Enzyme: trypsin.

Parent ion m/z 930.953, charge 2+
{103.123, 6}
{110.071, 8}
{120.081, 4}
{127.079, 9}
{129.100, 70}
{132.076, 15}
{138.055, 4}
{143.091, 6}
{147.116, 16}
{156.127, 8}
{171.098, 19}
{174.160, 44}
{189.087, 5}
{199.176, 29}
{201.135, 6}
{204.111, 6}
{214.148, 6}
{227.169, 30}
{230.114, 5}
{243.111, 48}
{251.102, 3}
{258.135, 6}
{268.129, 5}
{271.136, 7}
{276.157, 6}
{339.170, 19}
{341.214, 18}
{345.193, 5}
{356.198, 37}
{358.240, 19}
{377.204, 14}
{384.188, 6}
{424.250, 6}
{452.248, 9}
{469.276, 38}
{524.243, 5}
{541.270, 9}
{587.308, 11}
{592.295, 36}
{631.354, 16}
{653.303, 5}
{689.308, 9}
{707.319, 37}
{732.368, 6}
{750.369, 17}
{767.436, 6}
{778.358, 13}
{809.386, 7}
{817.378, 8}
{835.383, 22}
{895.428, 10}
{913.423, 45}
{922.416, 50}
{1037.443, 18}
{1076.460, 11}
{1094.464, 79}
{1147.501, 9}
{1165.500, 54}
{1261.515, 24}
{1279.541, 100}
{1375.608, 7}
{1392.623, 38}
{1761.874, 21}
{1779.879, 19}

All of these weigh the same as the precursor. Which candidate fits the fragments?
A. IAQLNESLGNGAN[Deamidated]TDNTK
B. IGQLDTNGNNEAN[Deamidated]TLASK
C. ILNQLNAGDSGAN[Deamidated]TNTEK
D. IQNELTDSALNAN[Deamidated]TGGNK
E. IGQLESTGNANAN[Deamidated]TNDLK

ILNQLNAGDSGAN[Deamidated]TNTEK, labeled C. In terms of matched b and y ions, the counts are 0 for A, 1 for B, 15 for C, 1 for D and 0 for E.

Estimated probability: 0.98
Labelled peaks: 1279.541 (y13), 1094.464 (y11), 1165.500 (y12), 922.416 (y9), 243.111 (internal NQ), 469.276 (b4), 1392.623 (y14), 707.319 (y6), 592.295 (y5), 1261.515 (y13-H2O), 835.383 (y8), 341.214 (b3), 1037.443 (y10), 377.204 (y3), 778.358 (y7), 1076.460 (y11-H2O), 1147.501 (y12-H2O), 689.308 (y6-H2O), 452.248 (b4-NH3), 817.378 (y8-H2O), 1375.608 (y14-NH3), 276.157 (y2), 767.436 (b7)